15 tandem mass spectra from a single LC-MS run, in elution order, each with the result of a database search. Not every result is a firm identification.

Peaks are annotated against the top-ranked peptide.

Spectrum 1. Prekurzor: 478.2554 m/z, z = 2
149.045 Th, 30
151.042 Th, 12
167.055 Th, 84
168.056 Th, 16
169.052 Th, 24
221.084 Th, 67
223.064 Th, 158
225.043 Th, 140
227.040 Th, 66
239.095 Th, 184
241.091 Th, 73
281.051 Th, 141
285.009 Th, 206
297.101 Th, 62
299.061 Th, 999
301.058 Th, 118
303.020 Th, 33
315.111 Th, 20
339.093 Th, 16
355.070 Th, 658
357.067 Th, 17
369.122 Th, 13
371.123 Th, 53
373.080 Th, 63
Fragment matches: no ion series assigned
Sequence: not identified

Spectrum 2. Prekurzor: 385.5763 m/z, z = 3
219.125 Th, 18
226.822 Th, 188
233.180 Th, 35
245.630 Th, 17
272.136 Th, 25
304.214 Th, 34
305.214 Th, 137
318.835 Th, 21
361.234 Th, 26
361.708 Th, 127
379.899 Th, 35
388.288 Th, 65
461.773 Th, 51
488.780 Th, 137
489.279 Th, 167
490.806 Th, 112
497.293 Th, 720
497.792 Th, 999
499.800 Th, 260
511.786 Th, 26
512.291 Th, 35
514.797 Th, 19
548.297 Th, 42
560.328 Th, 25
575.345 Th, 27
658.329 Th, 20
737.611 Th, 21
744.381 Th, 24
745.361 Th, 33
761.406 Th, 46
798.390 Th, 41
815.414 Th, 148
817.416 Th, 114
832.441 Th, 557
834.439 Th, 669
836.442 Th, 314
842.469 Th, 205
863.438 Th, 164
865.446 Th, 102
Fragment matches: no ion series assigned
Sequence: unassigned

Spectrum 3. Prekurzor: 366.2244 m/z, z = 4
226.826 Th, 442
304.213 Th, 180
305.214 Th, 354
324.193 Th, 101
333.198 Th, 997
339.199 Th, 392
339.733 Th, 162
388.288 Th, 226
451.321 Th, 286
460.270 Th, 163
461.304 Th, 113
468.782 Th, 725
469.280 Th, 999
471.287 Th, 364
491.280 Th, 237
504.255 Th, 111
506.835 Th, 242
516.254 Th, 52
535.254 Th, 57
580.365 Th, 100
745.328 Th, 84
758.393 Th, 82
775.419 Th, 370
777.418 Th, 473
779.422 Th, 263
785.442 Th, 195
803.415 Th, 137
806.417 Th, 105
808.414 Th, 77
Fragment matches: no ion series assigned
Sequence: no peptide assigned

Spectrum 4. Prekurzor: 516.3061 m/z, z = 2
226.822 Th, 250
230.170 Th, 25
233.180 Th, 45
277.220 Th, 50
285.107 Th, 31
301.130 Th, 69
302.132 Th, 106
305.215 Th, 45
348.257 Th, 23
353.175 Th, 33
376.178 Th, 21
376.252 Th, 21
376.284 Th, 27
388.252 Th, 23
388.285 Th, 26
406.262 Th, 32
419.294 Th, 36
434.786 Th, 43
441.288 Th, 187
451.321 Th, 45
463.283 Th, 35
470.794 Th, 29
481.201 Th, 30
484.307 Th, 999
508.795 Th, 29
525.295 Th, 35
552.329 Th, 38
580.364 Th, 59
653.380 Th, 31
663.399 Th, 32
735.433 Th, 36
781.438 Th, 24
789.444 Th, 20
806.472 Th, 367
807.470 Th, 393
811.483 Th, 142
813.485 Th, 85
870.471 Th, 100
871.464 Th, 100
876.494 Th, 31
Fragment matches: no ion series assigned
Sequence: unidentified

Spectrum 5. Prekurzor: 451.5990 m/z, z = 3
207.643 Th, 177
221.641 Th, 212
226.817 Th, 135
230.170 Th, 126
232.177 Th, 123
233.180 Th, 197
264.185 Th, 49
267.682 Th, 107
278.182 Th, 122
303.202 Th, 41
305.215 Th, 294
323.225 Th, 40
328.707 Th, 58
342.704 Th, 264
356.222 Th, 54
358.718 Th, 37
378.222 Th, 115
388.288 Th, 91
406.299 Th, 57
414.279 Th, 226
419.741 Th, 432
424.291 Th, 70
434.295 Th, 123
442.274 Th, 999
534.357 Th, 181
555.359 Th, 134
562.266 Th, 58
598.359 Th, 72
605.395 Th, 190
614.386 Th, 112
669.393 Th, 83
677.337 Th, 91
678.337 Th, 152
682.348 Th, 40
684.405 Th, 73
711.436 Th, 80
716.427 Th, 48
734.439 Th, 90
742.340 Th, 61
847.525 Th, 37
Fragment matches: no ion series assigned
Sequence: unknown

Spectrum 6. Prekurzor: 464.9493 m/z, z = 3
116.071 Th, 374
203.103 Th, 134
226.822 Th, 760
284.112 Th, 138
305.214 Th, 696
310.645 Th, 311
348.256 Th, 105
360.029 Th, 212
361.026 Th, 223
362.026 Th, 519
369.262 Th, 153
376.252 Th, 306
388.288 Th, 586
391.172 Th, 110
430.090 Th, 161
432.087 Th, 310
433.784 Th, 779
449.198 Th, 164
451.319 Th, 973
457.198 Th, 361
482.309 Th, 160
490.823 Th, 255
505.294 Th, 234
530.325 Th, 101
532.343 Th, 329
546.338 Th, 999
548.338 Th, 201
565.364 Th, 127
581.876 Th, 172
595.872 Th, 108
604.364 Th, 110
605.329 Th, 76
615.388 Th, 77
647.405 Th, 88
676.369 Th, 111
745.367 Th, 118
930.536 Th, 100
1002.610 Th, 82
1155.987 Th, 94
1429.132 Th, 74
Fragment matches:
116.071 → y1
203.103 → y2
369.262 → b1²⁺
433.784 → b2²⁺
482.309 → b3²⁺
546.338 → b4²⁺
595.872 → b5²⁺
305.214 → intact tag
Sequence: [+304.2071]-K[+304.2071]EPQVSP
Chance of being right: 0.90
Next best: none close
Modifications: a TMTpro tag on the N-terminus and a TMTpro tag on K1 | Monoisotopic mass: 1391.8270 Da | Mass error: -0.6 ppm | Organism: Bdellovibrio bacteriovorus | Order not fixed by the main ion series: none

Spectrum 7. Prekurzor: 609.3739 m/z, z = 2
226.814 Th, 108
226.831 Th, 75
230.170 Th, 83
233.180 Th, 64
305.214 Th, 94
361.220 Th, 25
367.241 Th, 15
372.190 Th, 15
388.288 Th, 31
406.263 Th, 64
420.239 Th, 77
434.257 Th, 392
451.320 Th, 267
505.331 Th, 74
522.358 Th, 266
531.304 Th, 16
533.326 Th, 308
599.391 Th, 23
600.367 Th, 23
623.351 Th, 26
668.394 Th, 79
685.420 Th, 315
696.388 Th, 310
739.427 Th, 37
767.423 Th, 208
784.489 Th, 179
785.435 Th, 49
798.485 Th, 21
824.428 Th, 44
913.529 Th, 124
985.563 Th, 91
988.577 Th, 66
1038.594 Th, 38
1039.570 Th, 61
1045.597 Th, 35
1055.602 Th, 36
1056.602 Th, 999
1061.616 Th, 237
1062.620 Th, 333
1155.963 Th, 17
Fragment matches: no ion series assigned
Sequence: unknown

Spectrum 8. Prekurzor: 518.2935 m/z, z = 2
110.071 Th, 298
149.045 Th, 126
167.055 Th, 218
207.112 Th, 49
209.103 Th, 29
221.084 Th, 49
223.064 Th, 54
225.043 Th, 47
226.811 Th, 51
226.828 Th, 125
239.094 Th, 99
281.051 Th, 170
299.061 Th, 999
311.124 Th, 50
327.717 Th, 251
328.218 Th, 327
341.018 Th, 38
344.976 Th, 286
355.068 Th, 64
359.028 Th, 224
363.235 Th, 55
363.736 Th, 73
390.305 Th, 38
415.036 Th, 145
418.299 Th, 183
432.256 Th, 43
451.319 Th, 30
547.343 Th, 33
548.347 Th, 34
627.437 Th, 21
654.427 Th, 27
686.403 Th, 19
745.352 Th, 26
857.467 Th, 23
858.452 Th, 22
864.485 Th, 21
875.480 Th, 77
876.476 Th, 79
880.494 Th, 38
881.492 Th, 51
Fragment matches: no ion series assigned
Sequence: unassigned

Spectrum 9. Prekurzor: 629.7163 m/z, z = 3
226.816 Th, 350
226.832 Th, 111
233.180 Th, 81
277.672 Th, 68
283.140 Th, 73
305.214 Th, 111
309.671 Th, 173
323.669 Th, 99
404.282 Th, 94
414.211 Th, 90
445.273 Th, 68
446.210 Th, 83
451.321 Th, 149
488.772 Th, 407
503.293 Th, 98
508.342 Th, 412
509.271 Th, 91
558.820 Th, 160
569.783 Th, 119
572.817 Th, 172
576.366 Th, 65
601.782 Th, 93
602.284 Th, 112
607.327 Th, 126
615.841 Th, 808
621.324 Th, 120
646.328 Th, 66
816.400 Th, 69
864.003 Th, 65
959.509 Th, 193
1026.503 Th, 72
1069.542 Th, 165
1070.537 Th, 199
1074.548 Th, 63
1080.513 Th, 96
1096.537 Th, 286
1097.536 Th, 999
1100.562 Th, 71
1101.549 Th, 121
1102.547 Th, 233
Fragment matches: no ion series assigned
Sequence: unknown

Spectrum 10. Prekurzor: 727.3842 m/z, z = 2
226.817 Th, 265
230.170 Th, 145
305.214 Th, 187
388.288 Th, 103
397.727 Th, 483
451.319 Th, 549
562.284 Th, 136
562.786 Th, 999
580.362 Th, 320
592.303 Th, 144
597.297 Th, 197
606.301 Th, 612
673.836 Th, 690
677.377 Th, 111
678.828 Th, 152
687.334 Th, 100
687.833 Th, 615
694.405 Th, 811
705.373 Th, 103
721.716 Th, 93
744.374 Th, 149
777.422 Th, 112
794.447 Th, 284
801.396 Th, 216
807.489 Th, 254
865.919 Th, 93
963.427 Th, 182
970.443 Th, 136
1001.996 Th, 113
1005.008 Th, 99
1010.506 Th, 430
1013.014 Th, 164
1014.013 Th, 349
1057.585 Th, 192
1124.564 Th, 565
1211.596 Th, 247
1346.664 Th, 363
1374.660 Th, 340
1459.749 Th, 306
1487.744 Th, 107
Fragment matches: no ion series assigned
Sequence: no peptide assigned
Seems to contain ions of: [+304.2071]-FRADNTDSYINEK[+304.2071], charge 3, m/z 727.72; its peaks: y1 451.319, y2 580.362, y3 694.405, b4 794.447, y4 807.489, y6 1057.585, b7 1124.564, b8 1211.596, b9 1374.660, b10 1487.744

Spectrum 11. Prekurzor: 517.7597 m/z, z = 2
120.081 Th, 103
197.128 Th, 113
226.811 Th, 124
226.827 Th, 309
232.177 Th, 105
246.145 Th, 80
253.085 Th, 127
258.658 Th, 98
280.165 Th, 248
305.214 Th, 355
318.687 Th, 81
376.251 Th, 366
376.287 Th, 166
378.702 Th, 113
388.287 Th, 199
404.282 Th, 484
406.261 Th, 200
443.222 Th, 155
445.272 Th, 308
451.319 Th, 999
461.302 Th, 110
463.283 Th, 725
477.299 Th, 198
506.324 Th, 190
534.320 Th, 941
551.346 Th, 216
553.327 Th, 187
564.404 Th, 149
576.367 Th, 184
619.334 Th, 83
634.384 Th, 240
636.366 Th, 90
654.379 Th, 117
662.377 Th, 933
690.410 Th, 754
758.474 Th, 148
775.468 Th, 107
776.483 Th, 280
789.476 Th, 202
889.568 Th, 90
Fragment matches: no ion series assigned
Sequence: unknown

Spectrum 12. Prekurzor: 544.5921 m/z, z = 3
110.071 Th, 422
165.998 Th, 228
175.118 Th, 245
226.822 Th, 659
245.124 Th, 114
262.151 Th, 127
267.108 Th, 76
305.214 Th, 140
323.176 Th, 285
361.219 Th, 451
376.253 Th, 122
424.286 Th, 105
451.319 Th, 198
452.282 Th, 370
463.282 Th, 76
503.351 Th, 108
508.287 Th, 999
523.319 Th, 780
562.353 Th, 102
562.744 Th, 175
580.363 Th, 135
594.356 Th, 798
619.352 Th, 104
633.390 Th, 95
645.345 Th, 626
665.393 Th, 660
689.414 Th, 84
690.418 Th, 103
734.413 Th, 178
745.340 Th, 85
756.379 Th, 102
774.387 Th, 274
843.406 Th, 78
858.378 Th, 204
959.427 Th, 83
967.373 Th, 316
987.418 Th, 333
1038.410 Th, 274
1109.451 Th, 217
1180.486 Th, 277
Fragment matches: no ion series assigned
Sequence: unidentified

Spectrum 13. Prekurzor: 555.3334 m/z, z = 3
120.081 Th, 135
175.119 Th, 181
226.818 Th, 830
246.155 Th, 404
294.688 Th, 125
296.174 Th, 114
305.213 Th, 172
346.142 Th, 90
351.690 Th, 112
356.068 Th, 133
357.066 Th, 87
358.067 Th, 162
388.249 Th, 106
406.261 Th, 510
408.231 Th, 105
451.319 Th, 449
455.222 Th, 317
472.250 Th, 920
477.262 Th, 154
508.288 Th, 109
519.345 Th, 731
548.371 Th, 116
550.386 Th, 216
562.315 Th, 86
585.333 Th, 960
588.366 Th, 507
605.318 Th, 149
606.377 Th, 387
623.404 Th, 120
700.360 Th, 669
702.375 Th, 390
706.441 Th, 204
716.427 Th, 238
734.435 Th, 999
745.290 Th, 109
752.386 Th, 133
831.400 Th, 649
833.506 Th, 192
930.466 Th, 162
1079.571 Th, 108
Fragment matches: no ion series assigned
Sequence: unidentified
Seems to contain ions of: [+304.2071]-TLSQVMDIPEAR, charge 3, m/z 555.31; its peaks: y1 175.119, y2 246.155, y4 472.250, b2 519.345, y5 585.333, b3 606.377, y6 700.360, b4 734.435, y7 831.400, b5 833.506, y8 930.466, b7 1079.571

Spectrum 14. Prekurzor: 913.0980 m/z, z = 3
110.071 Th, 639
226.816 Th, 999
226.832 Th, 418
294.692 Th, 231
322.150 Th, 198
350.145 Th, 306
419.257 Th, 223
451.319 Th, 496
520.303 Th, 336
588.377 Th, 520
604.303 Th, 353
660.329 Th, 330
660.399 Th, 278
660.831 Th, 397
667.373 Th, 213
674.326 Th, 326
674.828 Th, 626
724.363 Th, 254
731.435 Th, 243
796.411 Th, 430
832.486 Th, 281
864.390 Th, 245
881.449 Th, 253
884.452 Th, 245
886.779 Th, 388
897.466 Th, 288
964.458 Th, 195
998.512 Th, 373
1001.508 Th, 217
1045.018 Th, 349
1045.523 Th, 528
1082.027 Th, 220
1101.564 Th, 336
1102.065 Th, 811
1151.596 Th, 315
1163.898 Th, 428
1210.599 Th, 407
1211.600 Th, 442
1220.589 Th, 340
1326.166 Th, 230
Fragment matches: no ion series assigned
Sequence: unassigned
Seems to contain ions of: [+304.2071]-NTFETTPDHVLSAYK[+304.2071]DNAAVMEGSEVGR, charge 4, m/z 912.46; its peaks: b2 520.303, y6 604.303, b3 667.373, b4 796.411, y8 864.390, b5 897.466, b6 998.512, b8 1210.599

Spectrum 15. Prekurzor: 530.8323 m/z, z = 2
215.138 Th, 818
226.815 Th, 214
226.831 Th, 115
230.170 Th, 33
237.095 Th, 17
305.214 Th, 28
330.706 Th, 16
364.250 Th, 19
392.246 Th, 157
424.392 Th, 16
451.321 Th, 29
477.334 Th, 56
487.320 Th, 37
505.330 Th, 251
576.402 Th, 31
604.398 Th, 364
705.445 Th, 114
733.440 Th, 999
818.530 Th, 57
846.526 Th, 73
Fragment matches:
215.138 → y2
392.246 → b1
505.330 → b2
604.398 → b3
733.440 → b4
846.526 → b5
487.320 → b2-H2O
364.250 → a1
477.334 → a2
576.402 → a3
705.445 → a4
818.530 → a5
305.214 → intact tag
Sequence: [+304.2071]-SIVEIPV
Chance of being right: 0.75
Next best: none close

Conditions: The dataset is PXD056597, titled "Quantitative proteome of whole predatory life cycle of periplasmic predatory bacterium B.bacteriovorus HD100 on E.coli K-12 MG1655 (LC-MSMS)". Biological source: Bdellovibrio bacteriovorus HD100. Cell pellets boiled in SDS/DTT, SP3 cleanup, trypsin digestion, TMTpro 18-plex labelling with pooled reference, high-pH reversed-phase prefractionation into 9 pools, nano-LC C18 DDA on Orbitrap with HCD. Proteins were subjected to digestion with trypsin. For these measurements the instrument was Orbitrap Fusion Lumos.